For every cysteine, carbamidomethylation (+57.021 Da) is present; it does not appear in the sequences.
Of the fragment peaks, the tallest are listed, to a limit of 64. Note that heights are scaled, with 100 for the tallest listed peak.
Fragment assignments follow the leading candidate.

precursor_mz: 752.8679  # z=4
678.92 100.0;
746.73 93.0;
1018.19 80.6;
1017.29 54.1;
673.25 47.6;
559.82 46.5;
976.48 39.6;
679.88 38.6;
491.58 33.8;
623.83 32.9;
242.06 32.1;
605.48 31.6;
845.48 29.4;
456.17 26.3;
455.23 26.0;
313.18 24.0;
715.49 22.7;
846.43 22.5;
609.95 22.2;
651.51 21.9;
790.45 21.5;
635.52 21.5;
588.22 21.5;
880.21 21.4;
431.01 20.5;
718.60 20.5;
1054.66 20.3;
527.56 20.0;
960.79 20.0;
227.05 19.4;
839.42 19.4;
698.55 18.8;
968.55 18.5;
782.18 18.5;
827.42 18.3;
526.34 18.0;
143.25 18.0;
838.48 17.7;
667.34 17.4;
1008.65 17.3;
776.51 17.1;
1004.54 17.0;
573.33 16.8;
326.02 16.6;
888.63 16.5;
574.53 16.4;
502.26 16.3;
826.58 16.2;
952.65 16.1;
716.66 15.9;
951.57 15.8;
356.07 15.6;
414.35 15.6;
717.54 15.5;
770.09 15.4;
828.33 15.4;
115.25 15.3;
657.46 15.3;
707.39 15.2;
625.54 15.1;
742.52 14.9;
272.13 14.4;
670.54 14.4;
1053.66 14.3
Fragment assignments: 143.25 -> b(2), 456.17 -> y(4), 526.34 -> b(6)-H2O, 698.55 -> y(6), 746.73 -> y(14)++, 826.58 -> y(7), 827.42 -> b(9)-H2O, 839.42 -> y(16)++, 845.48 -> b(9), 968.55 -> y(19)++, 976.48 -> b(10), 1017.29 -> y(20)++, 1053.66 -> y(10)
Candidates, best first:
1. AADKASAETMPGSNVSPEVLGAVQNQHSGR [0.90]
Modified residues: none; Monoisotopic mass: 3007.4418 Da; Precursor mass error: +0.2 ppm; Intensity explained: 24%; Cleavages seen: 10 of 29; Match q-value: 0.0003; Measured neutral mass: 3007.442 Da; Stretches of unproven order: D3-T9, G12-N14, V15-S16, P17-L20, G21-V23, N25-Q26, H27-R30

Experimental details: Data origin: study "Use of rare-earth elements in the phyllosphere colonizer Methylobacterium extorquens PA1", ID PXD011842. Sample from Methylorubrum extorquens PA1. Protease: trypsin. For these measurements the instrument was Orbitrap Fusion and fragmentation was done by HCD. The fragment scans are low resolution (about ±0.5 m/z).